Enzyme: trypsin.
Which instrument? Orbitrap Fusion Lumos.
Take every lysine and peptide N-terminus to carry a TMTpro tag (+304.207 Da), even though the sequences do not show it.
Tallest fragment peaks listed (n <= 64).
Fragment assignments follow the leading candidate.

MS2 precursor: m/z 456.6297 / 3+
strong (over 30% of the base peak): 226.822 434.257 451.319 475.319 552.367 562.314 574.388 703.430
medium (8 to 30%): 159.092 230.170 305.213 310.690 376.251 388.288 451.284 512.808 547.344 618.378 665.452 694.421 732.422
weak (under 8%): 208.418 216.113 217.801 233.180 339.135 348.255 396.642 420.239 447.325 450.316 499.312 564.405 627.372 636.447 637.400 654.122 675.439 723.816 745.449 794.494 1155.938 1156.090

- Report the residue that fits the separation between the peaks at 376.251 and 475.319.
  Peak-to-peak difference 99.068; matches valine (V), residue mass 99.068.

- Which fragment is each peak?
  305.213 is tag ion, 348.255 is a1+, 376.251 is b1+, 447.325 is a2+, 451.319 is y1+, 475.319 is b2+, 552.367 is y2+, 574.388 is b3+, 665.452 is y3+, 675.439 is a4+, 703.430 is b4+, 794.494 is y4+

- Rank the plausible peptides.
  AVVEITK (confidence 98%)

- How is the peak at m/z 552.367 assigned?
  The signal at m/z 552.367 corresponds to y2+, namely the last 2 residues (TK), charge 1+.

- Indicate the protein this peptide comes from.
  Thioredoxin (trx, Q6MRB6), residues 2 to 8.